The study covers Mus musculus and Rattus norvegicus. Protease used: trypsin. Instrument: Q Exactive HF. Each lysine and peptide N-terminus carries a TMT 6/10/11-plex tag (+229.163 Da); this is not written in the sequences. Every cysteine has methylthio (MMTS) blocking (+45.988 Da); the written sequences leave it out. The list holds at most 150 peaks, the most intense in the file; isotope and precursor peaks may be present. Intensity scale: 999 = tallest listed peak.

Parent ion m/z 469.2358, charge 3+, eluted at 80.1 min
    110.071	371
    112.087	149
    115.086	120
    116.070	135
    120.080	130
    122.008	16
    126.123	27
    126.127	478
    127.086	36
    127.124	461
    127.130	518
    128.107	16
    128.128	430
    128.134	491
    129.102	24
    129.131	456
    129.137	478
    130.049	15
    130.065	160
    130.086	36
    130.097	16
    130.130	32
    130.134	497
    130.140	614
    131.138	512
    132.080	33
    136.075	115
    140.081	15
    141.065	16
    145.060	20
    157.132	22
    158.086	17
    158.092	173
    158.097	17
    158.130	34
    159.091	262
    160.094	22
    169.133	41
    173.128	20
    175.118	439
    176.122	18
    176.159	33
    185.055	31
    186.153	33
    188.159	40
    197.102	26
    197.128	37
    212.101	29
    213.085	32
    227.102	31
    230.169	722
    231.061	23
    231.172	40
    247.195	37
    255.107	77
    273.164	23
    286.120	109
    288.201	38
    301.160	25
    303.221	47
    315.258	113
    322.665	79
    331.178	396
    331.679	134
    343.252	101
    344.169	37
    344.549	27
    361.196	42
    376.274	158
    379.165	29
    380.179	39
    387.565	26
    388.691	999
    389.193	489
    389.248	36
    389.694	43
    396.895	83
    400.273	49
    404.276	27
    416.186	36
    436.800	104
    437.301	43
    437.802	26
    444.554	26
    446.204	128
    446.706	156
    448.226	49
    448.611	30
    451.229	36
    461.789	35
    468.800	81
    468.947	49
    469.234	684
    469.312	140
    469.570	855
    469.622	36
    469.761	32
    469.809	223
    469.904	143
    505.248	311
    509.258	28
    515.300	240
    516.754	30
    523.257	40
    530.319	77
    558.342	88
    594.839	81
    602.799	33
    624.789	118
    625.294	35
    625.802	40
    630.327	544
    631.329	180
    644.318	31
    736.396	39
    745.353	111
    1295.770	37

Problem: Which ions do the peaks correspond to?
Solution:
175.118: y1+
361.196: y2+
448.226: y3+
505.248: y4+
331.178: y5++
388.691: y6++
446.204: y7++
343.252: b1+
400.273: b2+
515.300: b3+
630.327: b4+
745.353: b5+
451.229: b6++
523.257: b8++
158.092: y1-NH3+
344.169: y2-NH3+
644.318: y5-NH3+
322.665: y5-NH3++
380.179: y6-NH3++
315.258: a1+
469.234: precursor+++
145.060: int GS
231.061: int DD
301.160: int RGS
416.186: int DRGS
112.087: R-NH3 immonium
159.091: W immonium
230.169: whole tag
126.123: reporter
126.127: reporter
127.124: reporter
127.130: reporter
128.128: reporter
128.134: reporter
129.131: reporter
129.137: reporter
130.130: reporter
130.134: reporter
130.140: reporter
131.138: reporter
160.094: W immonium isotope
176.122: y1+ isotope
231.172: whole tag isotope
331.679: y5++ isotope
389.193: y6++ isotope
389.694: y6++ 2nd isotope
469.570: precursor+++ isotope
631.329: b4+ isotope

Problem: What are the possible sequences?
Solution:
1) IGDDDRGSWR [very high]